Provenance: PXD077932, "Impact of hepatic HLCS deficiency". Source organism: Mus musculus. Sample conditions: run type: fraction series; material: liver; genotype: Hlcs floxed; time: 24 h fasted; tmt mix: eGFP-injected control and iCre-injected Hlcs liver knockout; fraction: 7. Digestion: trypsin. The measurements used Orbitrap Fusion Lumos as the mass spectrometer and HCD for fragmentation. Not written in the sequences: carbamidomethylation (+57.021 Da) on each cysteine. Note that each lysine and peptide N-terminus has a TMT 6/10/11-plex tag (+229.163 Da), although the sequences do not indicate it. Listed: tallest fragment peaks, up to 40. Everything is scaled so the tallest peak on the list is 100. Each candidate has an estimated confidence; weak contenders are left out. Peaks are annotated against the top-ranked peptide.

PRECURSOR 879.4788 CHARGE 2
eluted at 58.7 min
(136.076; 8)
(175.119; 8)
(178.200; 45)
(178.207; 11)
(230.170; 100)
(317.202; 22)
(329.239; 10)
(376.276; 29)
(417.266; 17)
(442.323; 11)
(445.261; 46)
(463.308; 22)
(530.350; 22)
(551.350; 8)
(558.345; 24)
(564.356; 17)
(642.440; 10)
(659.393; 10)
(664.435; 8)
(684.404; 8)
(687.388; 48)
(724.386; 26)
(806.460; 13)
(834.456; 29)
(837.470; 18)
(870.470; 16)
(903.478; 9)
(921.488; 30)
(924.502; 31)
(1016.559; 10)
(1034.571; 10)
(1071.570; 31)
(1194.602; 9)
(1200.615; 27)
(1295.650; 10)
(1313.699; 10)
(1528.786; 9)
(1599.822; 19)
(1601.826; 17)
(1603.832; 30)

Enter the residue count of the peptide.
Peptide length = 11 residues.

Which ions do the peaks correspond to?
376.276: y1, 463.308: y2, 564.356: y3, 724.386: y4, 837.470: y5, 924.502: y6, 1071.570: y7, 1200.615: y8, 1313.699: y9, 317.202: b1, 445.261: b2, 558.345: b3, 687.388: b4, 834.456: b5, 921.488: b6, 1034.571: b7, 1194.602: b8, 1295.650: b9, 903.478: b6-18, 1016.559: b7-18, 417.266: a2, 530.350: a3, 659.393: a4, 806.460: a5, 870.470: prec-18^2, 230.170: tag ion

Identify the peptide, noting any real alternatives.
* SQIEFSLCTSK [99%]

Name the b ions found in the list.
b1, b2, b3, b4, b5, b6, b7, b8 and b9.